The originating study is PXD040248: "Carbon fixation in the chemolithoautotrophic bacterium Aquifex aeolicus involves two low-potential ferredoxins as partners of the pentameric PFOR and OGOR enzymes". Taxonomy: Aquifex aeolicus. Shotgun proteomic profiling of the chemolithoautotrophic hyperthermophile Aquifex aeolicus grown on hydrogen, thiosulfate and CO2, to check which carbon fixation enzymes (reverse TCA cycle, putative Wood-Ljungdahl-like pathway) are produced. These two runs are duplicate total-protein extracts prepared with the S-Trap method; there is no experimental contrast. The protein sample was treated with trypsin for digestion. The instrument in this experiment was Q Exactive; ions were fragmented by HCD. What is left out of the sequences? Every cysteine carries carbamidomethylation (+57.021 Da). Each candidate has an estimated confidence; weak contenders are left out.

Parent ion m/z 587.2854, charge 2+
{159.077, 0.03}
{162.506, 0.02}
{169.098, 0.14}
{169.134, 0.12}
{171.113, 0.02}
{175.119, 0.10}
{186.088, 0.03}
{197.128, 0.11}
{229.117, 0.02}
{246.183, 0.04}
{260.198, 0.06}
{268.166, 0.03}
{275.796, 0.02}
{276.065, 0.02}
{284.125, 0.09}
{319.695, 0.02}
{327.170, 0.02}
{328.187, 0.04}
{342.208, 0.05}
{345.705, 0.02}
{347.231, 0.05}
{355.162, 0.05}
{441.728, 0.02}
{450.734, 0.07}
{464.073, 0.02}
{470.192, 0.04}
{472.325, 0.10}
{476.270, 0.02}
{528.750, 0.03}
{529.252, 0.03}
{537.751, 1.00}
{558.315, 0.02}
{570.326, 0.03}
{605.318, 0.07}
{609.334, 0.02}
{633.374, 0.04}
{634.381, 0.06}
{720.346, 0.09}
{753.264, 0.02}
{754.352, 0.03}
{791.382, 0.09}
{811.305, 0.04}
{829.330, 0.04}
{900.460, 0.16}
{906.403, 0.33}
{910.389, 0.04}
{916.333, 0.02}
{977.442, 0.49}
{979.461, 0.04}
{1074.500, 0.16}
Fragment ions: 246.18 y2, 347.23 y3, 476.27 y4, 605.32 y5, 720.35 y6, 791.38 y7, 906.40 y8, 977.44 y9, 1074.50 y10, 537.75 y10 2+, 197.13 b2, 268.17 b3, 528.75 y10-H2O 2+, 910.39 b9-H2O, 169.13 a2, 169.10 internal PA, 284.13 internal PAD, 355.16 internal PADA, 470.19 internal PADAD, 529.25 y10-H2O 2+ 13C
Suggested sequence: VPADADEETVK
Certainty: high
Not ruled out: nothing close
Molecular formula: C49H80N12O21 | Calculated monoisotopic mass: 1172.5561 Da | Explained intensity: 72% | Backbone bonds with an ion: 9 of 10 | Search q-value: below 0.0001 | Source protein: Leucine--tRNA ligase subunit beta (leuS', O67646) | Location: 245-255 | Neutral mass: 1172.556 Da